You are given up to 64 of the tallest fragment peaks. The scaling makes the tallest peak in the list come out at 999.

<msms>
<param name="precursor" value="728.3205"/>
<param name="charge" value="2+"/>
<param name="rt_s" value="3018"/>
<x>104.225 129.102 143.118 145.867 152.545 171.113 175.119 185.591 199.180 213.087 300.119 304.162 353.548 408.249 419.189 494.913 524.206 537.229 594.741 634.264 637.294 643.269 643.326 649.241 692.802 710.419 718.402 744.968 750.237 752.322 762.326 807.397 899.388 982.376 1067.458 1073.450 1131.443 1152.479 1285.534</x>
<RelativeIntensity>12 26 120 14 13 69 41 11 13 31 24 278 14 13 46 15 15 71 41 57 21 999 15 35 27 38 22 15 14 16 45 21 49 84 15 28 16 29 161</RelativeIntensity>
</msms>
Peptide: AVPDSSHLDDDER
P(correct): 0.99
Next best: none
Bond coverage: 10 of 12
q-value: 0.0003
From protein: GH01576p (msk, Q86NK4)
Stretches of unproven order: none
Assigned peaks:
- a2+, 143.118
- b2+, 171.113
- y1+, 175.119
- internal PD, 213.087
- internal PDS, 300.119
- y2+, 304.162
- y3+, 419.189
- y9++, 537.229
- y10++, 594.741
- y11-H2O++, 634.264
- internal PDSSHL, 637.294
- y11++, 643.269
- y5+, 649.241
- y12++, 692.802
- y6+, 762.326
- b8+, 807.397
- y7+, 899.388
- y9+, 1073.450
- b11+, 1152.479
- y11+, 1285.534

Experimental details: Sample source (organism): Drosophila melanogaster. Sample conditions: strain: S2R+; material: cells; genotype: control knockdown (lacZ dsRNA). The digest was prepared with trypsin. The instrument in this experiment was Q Exactive Plus; ions were fragmented by HCD.